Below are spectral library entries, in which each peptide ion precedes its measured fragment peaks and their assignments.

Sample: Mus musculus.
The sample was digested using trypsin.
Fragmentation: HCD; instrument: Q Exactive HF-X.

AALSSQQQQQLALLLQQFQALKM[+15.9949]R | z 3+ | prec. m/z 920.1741
'201.12','26' <int. LS>
'211.14','19'
'216.10','18' <int. SQ>
'240.10','22'
'251.15','15'
'256.16','50' <b3+>
'257.12','34' <int. QQ>
'322.15','17' <y2+>
'325.19','24' <b4-H2O+>
'343.20','30' <b4+>
'368.15','28'
'385.18','17'
'450.25','27' <y3+>
'627.83','16'
'634.37','27' <y5+>
'639.85','24' <y10++>
'696.40','15' <y11++>
'752.93','19' <y12++>
'762.43','18' <y6+>
'788.46','38' <y13++>
'845.00','27' <y14++>
'845.50','49' <y7-CH4SO+>
'909.02','36' <y15++>
'909.51','72' <y7+>
'910.50','19'
'941.07','16'
'941.48','35'
'964.56','21' <y16-NH3++>
'965.04','17'
'973.06','42' <y16++>
'973.56','70' <y8-CH4SO+>
'996.59','17'
'1005.09','25' <y17-CH4SO++>
'1005.60','22'
'1028.57','41' <y17-NH3++>
'1037.09','47' <y17++>
'1037.57','100' <y8+>
'1038.56','26'
'1060.61','17'
'1069.12','20' <y18-CH4SO++>
'1070.53','15' <b10+>
'1084.59','17'
'1092.61','45' <y18-NH3++>
'1093.59','18'
'1101.11','61' <y18++>
'1148.58','17' <y9-NH3+>
'1156.64','24' <y19-NH3++>
'1165.17','21'
'1165.62','90' <y9+>
'1176.67','17' <y20-CH4SO++>
'1177.15','27'
'1200.18','15'
'1208.66','50' <y20++>
'1214.70','32' <y10-CH4SO+>
'1220.18','23' <y21-CH4SO++>
'1243.66','19' <y21-NH3++>
'1252.18','55' <y21++>
'1278.69','63' <y10+>
'1327.80','23'
'1391.79','40' <y11+>
'1440.88','20'
'1504.88','32' <y12+>
'1511.91','18' <y13-CH4SO+>
'1575.90','33' <y13+>
Assignment confidence: confident